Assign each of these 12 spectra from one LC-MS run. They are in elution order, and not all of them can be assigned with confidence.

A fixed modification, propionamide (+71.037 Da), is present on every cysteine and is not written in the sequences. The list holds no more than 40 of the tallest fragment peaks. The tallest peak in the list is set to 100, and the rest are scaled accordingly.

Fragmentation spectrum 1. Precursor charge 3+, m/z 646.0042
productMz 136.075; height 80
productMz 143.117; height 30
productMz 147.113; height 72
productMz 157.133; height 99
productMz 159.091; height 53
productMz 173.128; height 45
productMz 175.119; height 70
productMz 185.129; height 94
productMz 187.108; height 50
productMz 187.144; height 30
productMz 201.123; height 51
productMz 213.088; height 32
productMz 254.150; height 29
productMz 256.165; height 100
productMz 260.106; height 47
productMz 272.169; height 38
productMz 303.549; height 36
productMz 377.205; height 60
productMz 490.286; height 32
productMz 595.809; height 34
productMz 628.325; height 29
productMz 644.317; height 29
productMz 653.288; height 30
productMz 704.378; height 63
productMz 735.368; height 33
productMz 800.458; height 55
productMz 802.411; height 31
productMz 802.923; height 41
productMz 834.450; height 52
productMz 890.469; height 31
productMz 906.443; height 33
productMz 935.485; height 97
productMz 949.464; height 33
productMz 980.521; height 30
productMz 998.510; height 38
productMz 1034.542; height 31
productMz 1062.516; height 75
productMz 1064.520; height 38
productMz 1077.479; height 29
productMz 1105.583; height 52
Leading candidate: AGMASITLKPNM[Oxidation]SLDLEK as its M+1 isotope
Confidence in the match: favoured
Not ruled out: AGMASITLKP[Oxidation]NMSLDLEK as its M+1 isotope (outside chance)
The fragments leave the site open.
Protein's organism: Bos taurus | Precursor neutral mass: 1934.991 Da (M+1 peak)
Ion assignments for the leading candidate: 1062.52 (y9); 147.11 (y1); 704.38 (y6); 260.11 (b3); 802.92 (y14(2+)); 998.51 (y9-CH4SO); 595.81 (y10(2+))

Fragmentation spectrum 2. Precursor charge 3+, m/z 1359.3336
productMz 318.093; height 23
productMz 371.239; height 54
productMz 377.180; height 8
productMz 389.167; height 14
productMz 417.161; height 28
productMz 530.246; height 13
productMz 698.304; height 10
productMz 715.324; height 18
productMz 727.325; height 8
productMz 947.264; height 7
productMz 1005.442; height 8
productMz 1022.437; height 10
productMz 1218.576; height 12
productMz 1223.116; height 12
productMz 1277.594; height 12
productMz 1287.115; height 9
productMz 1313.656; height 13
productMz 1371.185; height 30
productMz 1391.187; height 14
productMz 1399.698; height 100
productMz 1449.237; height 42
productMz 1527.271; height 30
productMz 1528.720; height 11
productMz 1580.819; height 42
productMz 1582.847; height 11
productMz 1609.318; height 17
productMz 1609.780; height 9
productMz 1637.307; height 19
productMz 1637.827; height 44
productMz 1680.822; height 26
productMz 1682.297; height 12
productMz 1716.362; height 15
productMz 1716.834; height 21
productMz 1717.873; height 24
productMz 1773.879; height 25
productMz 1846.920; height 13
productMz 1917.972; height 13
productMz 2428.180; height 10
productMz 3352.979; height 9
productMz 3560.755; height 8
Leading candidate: SDDVINASGYR[Deamidated]VGPAEVENALAEHPAVAESAVVSSPDPVR
Confidence in the match: outside chance
Not ruled out: none
Precursor neutral mass: 4074.979 Da
Ion assignments: 1399.70 (y28(2+)); 371.24 (y3); 1637.83 (y32(2+)); 1580.82 (y16); 1449.24 (y29(2+)); 1371.19 (y27(2+)); 417.16 (b4); 1773.88 (y35(2+)); 1717.87 (y17); 318.09 (b3); 1716.83 (y34(2+)); 715.32 (b7); 1609.32 (y31(2+)); 1391.19 (y28-NH3(2+)); 389.17 (a4); 1313.66 (y13); 530.25 (b5); 1846.92 (y18); 1917.97 (y19); 698.30 (b7-NH3); 1022.44 (b10)

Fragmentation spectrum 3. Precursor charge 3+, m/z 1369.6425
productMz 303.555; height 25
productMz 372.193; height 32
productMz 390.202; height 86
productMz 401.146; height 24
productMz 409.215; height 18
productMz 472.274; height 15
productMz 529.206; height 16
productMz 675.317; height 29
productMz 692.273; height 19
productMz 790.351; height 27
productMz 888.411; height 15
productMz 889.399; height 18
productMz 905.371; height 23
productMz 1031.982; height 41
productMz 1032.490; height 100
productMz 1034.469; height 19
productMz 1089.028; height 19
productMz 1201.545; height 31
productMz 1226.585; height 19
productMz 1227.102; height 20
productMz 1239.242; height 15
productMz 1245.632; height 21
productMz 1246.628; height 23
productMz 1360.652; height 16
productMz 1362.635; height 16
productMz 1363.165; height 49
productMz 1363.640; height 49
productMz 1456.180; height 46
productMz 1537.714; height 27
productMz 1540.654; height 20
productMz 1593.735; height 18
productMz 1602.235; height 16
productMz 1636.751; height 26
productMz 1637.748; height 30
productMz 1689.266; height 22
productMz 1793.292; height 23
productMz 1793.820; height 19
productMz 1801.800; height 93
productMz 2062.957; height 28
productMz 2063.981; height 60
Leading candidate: ELFLPECQYWGSEFQ[Deamidated]LPTLDFEDVLKDDEHAYR as its M+2 isotope
Confidence in the match: probable
Not ruled out: none
Mods: deamidation on Q15 | Monoisotopic mass: 4103.8775 Da | Explained intensity: 69% | Protein's organism: Bos taurus | Precursor neutral mass: 4105.906 Da (M+2 peak)
Ion assignments: 1032.49 (y17(2+) 13C); 1801.80 (y29(2+)); 390.20 (b3); 1363.64 (b10-H2O 13C); 1456.18 (y24(2+)); 1031.98 (y17(2+)); 372.19 (b3-H2O); 1637.75 (y13 13C); 675.32 (y5); 2062.96 (y17); 790.35 (y6); 1537.71 (y25(2+)); 1636.75 (y13); 401.15 (int(PEC)); 1246.63 (y10 13C); 905.37 (y7); 1793.29 (y29-NH3(2+)); 1245.63 (y10); 1226.59 (y20(2+)); 692.27 (int(PECQY)); 409.22 (y3); 1360.65 (y11); 1362.64 (b10-H2O); 529.21 (int(PECQ))

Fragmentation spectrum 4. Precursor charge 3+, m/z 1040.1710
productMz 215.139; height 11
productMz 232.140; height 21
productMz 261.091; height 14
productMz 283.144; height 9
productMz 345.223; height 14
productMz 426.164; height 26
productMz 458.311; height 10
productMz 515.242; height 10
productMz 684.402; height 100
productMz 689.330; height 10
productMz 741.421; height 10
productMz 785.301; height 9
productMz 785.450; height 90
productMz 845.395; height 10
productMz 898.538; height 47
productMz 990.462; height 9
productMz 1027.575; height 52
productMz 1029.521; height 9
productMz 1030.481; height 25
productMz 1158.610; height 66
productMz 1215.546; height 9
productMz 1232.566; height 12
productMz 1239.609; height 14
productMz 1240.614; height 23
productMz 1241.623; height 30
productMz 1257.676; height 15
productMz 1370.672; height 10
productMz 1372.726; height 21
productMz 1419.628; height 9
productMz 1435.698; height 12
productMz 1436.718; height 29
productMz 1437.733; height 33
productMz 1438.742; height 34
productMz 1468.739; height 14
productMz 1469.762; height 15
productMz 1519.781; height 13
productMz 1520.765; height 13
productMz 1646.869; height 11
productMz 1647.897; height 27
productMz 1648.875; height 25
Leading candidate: ALQSTGMGNSGNLGFYFDVMEITPEIIGR as its M+1 isotope
Confidence in the match: outside chance
Not ruled out: ALQSTGMGN[Deamidated]SGNLGFYFDVMEITPEIIGR (outside chance); ALQSTGMGNSGN[Deamidated]LGFYFDVMEITPEIIGR (outside chance)
Protein's organism: Bos taurus | Precursor neutral mass: 3117.491 Da (M+1 peak)
Ion assignments for the leading candidate: 684.40 (y6); 785.45 (y7); 1158.61 (y10); 1027.58 (y9); 898.54 (y8); 426.16 (int(YFD)); 232.14 (y2); 1372.73 (y12); 1257.68 (y11); 345.22 (y3); 261.09 (int(ME)); 1519.78 (y13); 215.14 (int(IT)); 689.33 (b7); 458.31 (y4)

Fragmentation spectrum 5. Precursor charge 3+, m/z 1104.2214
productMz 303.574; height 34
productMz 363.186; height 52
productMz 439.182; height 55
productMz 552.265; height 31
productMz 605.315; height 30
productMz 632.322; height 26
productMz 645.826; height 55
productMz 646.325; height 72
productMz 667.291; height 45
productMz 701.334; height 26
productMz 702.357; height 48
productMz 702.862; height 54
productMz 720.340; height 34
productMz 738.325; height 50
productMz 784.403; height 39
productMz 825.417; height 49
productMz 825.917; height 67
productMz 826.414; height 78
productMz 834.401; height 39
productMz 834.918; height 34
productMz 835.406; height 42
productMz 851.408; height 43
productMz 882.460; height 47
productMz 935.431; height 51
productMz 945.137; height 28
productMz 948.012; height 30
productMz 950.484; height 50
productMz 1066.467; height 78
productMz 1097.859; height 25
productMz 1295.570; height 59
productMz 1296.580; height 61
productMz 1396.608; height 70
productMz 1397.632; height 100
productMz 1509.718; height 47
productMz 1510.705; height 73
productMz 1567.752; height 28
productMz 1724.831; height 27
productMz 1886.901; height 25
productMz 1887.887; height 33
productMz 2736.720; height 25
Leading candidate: QPTELDALVFGHLYTILTTQMTNDELSEK as its M+3 isotope
Confidence in the match: uncertain
Not ruled out: Q[Deamidated]PTELDALVFGHLYTILTTQMTNDELSEK as its M+2 isotope (outside chance)
The 1 Da shift has two readings: isotope or deamidation.
Protein's organism: Bos taurus | Precursor neutral mass: 3309.642 Da (M+3 peak)
Ion assignments for the leading candidate: 1066.47 (y9); 646.33 (b12-NH3(2+)); 1396.61 (y12); 1296.58 (y11 13C); 1295.57 (y11); 439.18 (b4-NH3); 645.83 (b12-H2O(2+)); 702.86 (b13-NH3(2+)); 363.19 (y3); 935.43 (y8); 738.33 (b7-NH3); 950.48 (b9-NH3); 702.36 (b13-H2O(2+)); 1509.72 (y13); 667.29 (b6-NH3); 851.41 (b8-NH3); 784.40 (b14-NH3(2+)); 834.92 (b15-NH3(2+)); 720.34 (y6); 552.27 (b5-NH3); 605.32 (y5); 948.01 (b17-NH3(2+)); 1567.75 (b14-NH3); 1886.90 (y16)

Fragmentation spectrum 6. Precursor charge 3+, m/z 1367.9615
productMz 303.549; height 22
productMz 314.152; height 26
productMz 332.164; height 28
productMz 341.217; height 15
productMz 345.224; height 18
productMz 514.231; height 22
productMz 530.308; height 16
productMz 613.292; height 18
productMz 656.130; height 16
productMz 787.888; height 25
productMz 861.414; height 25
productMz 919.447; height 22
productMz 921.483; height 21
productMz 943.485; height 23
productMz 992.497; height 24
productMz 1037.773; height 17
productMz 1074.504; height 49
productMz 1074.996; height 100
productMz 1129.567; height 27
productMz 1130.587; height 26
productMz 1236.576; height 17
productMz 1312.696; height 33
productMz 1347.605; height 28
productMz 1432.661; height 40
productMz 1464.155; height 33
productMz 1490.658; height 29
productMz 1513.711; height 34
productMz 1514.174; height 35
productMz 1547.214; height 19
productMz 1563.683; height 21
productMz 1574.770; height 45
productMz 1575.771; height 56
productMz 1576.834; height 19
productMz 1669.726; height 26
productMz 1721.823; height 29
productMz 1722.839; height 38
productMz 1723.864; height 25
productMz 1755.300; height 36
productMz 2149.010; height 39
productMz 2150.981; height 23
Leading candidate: MTVMEAVDMLDGLVDESDPDVDFPNSFHAFQTAEGIR as its M+3 isotope
Confidence in the match: uncertain
Not ruled out: MTVMEAVDMLDGLVDESDPDVDFPN[Deamidated]SFHAFQTAEGIR as its M+2 isotope (outside chance)
The 1 Da shift has two readings: isotope or deamidation.
Precursor neutral mass: 4100.863 Da (M+3 peak)
Ion assignments for the leading candidate: 1075.00 (y19(2+) 13C); 1575.77 (y14 13C); 1074.50 (y19(2+)); 1574.77 (y14); 1722.84 (y15 13C); 1721.82 (y15); 332.16 (b3); 1129.57 (y10); 314.15 (b3-H2O); 861.41 (y15(2+)); 787.89 (y14(2+)); 992.50 (y9); 921.48 (y8); 345.22 (y3)

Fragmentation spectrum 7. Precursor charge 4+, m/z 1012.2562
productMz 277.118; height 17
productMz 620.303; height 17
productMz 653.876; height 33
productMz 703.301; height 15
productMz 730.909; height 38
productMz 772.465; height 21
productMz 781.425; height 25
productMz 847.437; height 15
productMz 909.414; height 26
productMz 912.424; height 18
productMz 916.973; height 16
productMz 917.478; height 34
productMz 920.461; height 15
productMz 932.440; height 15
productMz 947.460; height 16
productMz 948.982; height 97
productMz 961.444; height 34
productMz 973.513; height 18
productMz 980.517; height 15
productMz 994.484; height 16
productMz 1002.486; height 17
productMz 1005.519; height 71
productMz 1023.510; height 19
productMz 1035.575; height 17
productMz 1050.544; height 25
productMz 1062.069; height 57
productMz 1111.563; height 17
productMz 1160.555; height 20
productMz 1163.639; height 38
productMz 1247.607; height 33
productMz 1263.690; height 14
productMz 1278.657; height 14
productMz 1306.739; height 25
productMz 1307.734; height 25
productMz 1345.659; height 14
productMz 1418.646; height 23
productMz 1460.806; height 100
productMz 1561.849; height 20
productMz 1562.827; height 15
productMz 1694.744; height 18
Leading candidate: DLMDDLKSELSGNFEQVILGMM[Oxidation]TPTVLYDVQELRK as its M+2 isotope
Confidence in the match: uncertain
Not ruled out: DLMDDLKSELSGNFEQVILGM[Oxidation]MTPTVLYDVQELRK as its M+2 isotope (uncertain)
The fragments leave the site open.
Protein's organism: Bos taurus | Precursor neutral mass: 4044.996 Da (M+2 peak)
Ion assignments for the leading candidate: 1460.81 (y12); 948.98 (y16(2+)); 1005.52 (y17(2+)); 1062.07 (y18(2+)); 1163.64 (y9); 730.91 (y12(2+)); 961.44 (b17(2+)); 781.43 (y13(2+)); 1050.54 (y8); 1418.65 (b13); 772.47 (y6); 1561.85 (y13); 1160.56 (b10); 1694.74 (b15); 277.12 (int(FE)); 703.30 (b6); 920.46 (y15(2+))

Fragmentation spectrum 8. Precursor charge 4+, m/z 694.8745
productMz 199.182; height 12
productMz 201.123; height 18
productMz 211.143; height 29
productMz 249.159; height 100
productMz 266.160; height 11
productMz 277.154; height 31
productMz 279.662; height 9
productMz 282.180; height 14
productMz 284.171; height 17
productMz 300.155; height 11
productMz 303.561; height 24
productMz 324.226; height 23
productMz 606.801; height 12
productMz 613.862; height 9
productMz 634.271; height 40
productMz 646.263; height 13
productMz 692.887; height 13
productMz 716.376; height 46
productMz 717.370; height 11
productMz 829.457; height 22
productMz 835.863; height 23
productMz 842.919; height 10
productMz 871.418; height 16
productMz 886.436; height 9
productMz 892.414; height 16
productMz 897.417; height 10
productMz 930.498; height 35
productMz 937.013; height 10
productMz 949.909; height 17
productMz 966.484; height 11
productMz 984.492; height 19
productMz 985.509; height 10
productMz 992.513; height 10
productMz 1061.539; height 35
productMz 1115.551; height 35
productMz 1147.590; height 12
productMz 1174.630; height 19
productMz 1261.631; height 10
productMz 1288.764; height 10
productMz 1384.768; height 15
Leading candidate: LYLYAAHDVTLMPLLMTLGIFDHK as its M+1 isotope
Confidence in the match: probable
Not ruled out: none
Mods: none | Monoisotopic mass: 2774.4540 Da | Explained intensity: 53% | Protein's organism: Bos taurus | Precursor neutral mass: 2775.469 Da (M+1 peak)
Ion assignments: 249.16 (a2); 716.38 (y6); 1061.54 (y9); 930.50 (y8); 277.15 (b2); 211.14 (int(PL)); 324.23 (int(PLL)); 829.46 (y7); 1174.63 (y10); 201.12 (int(VT)); 284.17 (y2); 1384.77 (y12); 692.89 (y12(2+)); 1147.59 (b10); 266.16 (y2-H2O)

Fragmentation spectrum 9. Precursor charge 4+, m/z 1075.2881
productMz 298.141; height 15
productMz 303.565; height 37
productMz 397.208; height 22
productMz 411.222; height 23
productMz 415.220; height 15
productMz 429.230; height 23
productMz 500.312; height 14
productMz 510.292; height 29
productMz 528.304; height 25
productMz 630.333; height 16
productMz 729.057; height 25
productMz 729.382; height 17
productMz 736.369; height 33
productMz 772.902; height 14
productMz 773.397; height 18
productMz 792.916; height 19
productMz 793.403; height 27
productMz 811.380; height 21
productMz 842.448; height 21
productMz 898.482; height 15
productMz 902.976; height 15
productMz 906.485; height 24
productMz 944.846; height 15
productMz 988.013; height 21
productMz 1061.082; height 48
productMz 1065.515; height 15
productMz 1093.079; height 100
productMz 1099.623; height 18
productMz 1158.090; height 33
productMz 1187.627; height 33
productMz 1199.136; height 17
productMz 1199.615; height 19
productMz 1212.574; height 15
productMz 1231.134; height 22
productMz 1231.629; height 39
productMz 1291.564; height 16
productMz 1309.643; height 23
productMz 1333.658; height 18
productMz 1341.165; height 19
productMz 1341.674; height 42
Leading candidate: VIDTVPLGEVAEDMFGYFEPLYQVIPDM[Oxidation]PRPPETFLR as its M+1 isotope
Confidence in the match: favoured
Not ruled out: none
Precursor neutral mass: 4297.123 Da (M+1 peak)
Ion assignments: 1093.08 (y18(2+)); 1061.08 (y18-CH4SO(2+)); 1341.67 (y22(2+) 13C); 1231.63 (y20(2+) 13C); 736.37 (y12(2+)); 510.29 (b5-H2O); 528.30 (b5); 729.06 (y18(3+)); 906.49 (y15(2+)); 429.23 (b4); 411.22 (b4-H2O); 397.21 (int(PLGE)); 1231.13 (y20(2+)); 988.01 (y16(2+)); 842.45 (y14(2+)); 792.92 (y13(2+)); 1341.17 (y22(2+)); 1199.14 (y20-CH4SO(2+)); 630.33 (y10(2+)); 500.31 (a5)

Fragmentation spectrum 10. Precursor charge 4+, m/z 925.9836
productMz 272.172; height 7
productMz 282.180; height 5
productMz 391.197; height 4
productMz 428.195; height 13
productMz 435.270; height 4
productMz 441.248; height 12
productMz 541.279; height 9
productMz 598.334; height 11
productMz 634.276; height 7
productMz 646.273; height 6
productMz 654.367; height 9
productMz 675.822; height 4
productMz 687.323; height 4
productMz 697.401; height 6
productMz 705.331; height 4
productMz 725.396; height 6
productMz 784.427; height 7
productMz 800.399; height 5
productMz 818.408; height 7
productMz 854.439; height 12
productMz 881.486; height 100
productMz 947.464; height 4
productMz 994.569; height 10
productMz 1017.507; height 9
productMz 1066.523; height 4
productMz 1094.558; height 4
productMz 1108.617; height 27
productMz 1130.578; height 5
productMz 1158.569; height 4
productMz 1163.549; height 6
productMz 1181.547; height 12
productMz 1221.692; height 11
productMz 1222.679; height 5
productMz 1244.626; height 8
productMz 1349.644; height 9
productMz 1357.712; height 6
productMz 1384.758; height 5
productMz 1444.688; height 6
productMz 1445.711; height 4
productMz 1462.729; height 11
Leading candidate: ENKFDALFTDPALPCGVILAEYLNLPSVYLFR as its M+1 isotope
Confidence in the match: secure
Not ruled out: none
Mods: only the fixed ones | Monoisotopic mass: 3698.9058 Da | Explained intensity: 81% | Precursor neutral mass: 3699.905 Da (M+1 peak)
Ion assignments: 881.49 (y7); 1108.62 (y9); 428.20 (int(PCGV)); 441.25 (y7(2+)); 1181.55 (b10); 598.33 (y4); 1462.73 (b13); 1221.69 (y10); 994.57 (y8); 541.28 (int(PCGVI)); 654.37 (int(PCGVIL)); 1349.64 (b12); 784.43 (y6); 634.28 (b5); 818.41 (b7); 697.40 (y5); 1444.69 (b13-H2O); 1163.55 (b10-H2O); 800.40 (b7-H2O); 1384.76 (y11); 282.18 (int(PAL)); 687.32 (b6-H2O); 391.20 (int(KFD)); 1158.57 (b21(2+)); 705.33 (b6); 435.27 (y3); 1066.52 (b9); 1445.71 (b13-NH3); 947.46 (b8-H2O)

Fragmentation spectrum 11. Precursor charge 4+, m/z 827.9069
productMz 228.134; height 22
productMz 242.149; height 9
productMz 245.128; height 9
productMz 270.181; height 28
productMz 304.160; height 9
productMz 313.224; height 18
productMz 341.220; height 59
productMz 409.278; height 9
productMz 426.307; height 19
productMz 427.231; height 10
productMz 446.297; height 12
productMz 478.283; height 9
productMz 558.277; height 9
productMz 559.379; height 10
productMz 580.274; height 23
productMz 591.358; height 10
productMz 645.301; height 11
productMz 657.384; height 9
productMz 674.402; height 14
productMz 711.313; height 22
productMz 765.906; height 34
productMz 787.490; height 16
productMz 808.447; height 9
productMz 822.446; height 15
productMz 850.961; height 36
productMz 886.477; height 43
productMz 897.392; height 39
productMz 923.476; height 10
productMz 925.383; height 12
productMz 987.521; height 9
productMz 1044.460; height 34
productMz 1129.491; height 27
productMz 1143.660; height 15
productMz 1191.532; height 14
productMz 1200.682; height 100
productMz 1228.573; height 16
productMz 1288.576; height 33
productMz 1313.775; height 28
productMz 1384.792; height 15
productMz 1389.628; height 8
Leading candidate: LLNHIMAVTTHALDIGAM[Oxidation]TPFFWMFEER as its M+1 isotope
Confidence in the match: secure
Not ruled out: none
Mods: oxidation on M18 | Monoisotopic mass: 3306.6028 Da | Explained intensity: 53% | Protein's organism: Bos taurus | Precursor neutral mass: 3307.598 Da (M+1 peak)
Ion assignments: 341.22 (b3); 886.48 (b17(2+)); 897.39 (y6); 850.96 (b16(2+)); 1044.46 (y7); 765.91 (b14(2+)); 1288.58 (y9); 580.27 (y4); 711.31 (y5); 228.13 (int(LN)); 313.22 (a3); 822.45 (b15(2+)); 1191.53 (y8); 591.36 (b5); 478.28 (b4); 245.13 (int(PF)); 304.16 (y2); 242.15 (int(IGA)); 1389.63 (y10)

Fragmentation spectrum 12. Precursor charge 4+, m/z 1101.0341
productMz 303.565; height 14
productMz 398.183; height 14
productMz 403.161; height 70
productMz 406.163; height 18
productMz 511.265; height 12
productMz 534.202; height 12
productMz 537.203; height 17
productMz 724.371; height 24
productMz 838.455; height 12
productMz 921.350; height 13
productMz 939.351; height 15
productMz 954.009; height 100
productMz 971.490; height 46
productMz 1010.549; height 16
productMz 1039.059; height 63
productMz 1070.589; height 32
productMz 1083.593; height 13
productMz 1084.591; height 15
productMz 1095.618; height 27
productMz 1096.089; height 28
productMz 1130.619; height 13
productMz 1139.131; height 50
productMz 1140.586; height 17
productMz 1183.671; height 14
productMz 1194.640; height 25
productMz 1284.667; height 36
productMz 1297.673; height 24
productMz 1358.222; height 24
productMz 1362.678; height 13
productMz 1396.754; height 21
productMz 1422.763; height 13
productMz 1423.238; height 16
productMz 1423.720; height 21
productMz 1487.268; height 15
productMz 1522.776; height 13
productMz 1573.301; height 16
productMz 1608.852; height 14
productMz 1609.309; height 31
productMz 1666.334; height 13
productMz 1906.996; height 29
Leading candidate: SWEMFEEMIATAEEFYQSLGIPYHIVNIVSGSLNHAASK as its M+2 isotope
Confidence in the match: probable
Not ruled out: none
Mods: none | Monoisotopic mass: 4398.0977 Da | Explained intensity: 72% | Protein's organism: Bos taurus | Precursor neutral mass: 4400.107 Da (M+2 peak)
Ion assignments: 954.01 (y18(2+)); 403.16 (b3); 1039.06 (y20(2+)); 1139.13 (y22(2+)); 971.49 (y10); 1284.67 (y24(2+)); 1907.00 (y18); 1095.62 (y21(2+)); 1194.64 (y23-NH3(2+)); 1297.67 (y13); 1358.22 (y25(2+)); 1396.75 (y14); 406.16 (int(FEE)); 537.20 (int(EMFE)); 1573.30 (y29(2+)); 1010.55 (y19(2+)); 1487.27 (y27(2+)); 939.35 (b7); 398.18 (int(PYH)); 1422.76 (y26(2+)); 921.35 (b7-H2O); 1522.78 (y28(2+)); 1130.62 (y22-NH3(2+)); 534.20 (b4); 511.27 (int(IPYH))

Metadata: Source species: Bos taurus. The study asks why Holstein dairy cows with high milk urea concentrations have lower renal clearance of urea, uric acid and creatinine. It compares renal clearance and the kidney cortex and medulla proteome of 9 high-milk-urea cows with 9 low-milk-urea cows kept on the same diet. Sample conditions: strain: German Holstein; material: kidney cortex and medulla; medium: total mixed ration, 15% crude protein. The peptides come from proteins digested with trypsin. Acquired on Q Exactive HF.